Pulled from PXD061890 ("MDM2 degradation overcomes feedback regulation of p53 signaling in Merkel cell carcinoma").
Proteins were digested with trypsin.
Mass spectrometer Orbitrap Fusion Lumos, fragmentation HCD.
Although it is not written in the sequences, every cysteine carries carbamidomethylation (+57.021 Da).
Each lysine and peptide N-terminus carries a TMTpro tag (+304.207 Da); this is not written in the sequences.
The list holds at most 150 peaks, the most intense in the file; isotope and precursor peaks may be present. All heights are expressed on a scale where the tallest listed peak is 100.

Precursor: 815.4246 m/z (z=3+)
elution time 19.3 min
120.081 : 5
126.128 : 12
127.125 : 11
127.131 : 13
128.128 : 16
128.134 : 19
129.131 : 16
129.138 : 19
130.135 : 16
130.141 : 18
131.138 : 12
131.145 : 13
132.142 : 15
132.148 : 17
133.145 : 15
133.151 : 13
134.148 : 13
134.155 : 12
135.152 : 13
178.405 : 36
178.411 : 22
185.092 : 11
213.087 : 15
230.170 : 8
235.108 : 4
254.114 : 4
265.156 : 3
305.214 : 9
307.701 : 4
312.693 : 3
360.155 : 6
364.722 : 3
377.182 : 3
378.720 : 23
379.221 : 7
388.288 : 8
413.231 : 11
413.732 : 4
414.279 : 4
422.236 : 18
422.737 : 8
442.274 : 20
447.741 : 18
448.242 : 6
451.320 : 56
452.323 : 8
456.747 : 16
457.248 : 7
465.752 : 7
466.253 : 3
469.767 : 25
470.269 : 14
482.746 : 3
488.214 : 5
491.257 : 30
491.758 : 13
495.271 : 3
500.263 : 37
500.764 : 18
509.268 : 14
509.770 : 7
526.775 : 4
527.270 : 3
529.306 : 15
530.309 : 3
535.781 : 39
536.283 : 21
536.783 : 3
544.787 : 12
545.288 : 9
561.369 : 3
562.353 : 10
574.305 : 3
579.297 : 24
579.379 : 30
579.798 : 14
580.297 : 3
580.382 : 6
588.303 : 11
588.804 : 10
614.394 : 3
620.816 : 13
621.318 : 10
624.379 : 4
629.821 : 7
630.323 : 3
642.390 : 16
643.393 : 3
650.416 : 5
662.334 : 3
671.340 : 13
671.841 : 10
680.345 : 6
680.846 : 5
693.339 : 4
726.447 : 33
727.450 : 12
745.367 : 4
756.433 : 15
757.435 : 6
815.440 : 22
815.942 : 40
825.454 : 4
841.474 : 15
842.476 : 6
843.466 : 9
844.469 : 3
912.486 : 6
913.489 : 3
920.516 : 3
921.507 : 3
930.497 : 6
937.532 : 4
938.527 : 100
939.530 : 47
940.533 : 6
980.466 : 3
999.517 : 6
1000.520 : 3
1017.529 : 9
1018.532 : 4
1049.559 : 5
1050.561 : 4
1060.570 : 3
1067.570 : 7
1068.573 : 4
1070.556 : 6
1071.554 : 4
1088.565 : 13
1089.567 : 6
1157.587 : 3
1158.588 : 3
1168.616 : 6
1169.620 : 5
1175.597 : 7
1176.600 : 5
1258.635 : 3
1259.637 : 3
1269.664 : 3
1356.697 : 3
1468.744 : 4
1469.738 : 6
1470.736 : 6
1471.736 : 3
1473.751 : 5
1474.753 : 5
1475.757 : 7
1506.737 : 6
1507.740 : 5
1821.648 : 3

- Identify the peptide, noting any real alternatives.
  HSLNSSSASTTEPDFQK
Chance of being right: 0.99

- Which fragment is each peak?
  938.53 y5, 451.32 y1, 939.53 y5 iso1, 535.78 b8-H2O^2, 500.26 b7-H2O^2, 726.45 y3, 579.38 y2, 469.77 y5^2, 579.30 b9-H2O^2, 378.72 b4^2, 536.28 b8-H2O^2 iso1, 442.27 b1, 128.13 reporter, 129.14 reporter, 422.24 b5^2, 130.14 reporter, 500.76 b7-H2O^2 iso1, 132.15 reporter, 129.13 reporter, 128.13 reporter, 130.14 reporter, 456.75 b6-H2O^2, 642.39 b3, 756.43 b4, 132.14 reporter, 841.47 y4, 133.15 reporter, 213.09 int PD, 529.31 b2, 579.80 b9-H2O^2 iso1, 509.27 b7^2, 470.27 y5^2 iso1, 1088.57 b8, 134.15 reporter, 133.15 reporter, 131.15 reporter, 127.13 reporter, 135.15 reporter, 131.14 reporter, 126.13 reporter, 727.45 y3 iso1, 544.79 b8^2, 134.16 reporter, 413.23 b5-H2O^2, 588.30 b9^2, 185.09 int PD-CO, 127.13 reporter, 562.35 y2-NH3, 588.80 b9^2 iso1, 545.29 b8^2 iso1, 305.21 intact tag, 1017.53 b7, 843.47 b5, 422.74 b5^2 iso1, 452.32 y1 iso1, 629.82 b10-H2O^2, 465.75 b6^2, 1067.57 y6, 1175.60 b9, 379.22 b4^2 iso1, 509.77 b7^2 iso1, 457.25 b6-H2O^2 iso1, 580.38 y2 iso1, 940.53 y5 iso2, 1089.57 b8 iso1, 1168.62 y7, 930.50 b6, 912.49 b6-H2O, 842.48 y4 iso1, 1070.56 b8-H2O, 360.16 int PDF, 757.44 b4 iso1, 680.35 b11-H2O^2, 999.52 b7-H2O, 1506.74 b12, 680.85 b11-H2O^2 iso1, 1507.74 b12 iso1, 488.21 int PDFQ, 120.08 immonium F, 1049.56 y6-H2O, 1169.62 y7 iso1, 1176.60 b9 iso1, 1050.56 y6-H2O iso1, 825.45 b5-H2O, 624.38 b3-H2O, 413.73 b5-H2O^2 iso1, 1071.55 b8-H2O iso1, 414.28 a1, 1018.53 b7 iso1, 1068.57 y6 iso1, 630.32 b10-H2O^2 iso1, 1157.59 b9-H2O, 1060.57 a8, 1258.64 b10-H2O, 1000.52 b7-H2O iso1, 530.31 b2 iso1, 1356.70 y9, 643.39 b3 iso1, 921.51 y5-NH3, 1259.64 b10-H2O iso1, 466.25 b6^2 iso1, 920.52 y5-H2O, 1269.66 y8, 312.69 b3-H2O^2, 580.30 b9-H2O^2 iso2, 844.47 b5 iso1, 1158.59 b9-H2O iso1, 536.78 b8-H2O^2 iso2, 614.39 a3, 913.49 b6-H2O iso1, 561.37 y2-H2O, 265.16 b2^2

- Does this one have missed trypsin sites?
  No missed sites.

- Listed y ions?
  y1, y2, y3, y4, y5, y6, y7, y8 and y9.

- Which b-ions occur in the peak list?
  b1, b2, b3, b4, b5, b6, b7, b8, b9 and b12.

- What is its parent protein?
  Leucine-rich PPR motif-containing protein, mitochondrial (LRPPRC, P42704), residues 1021 to 1037.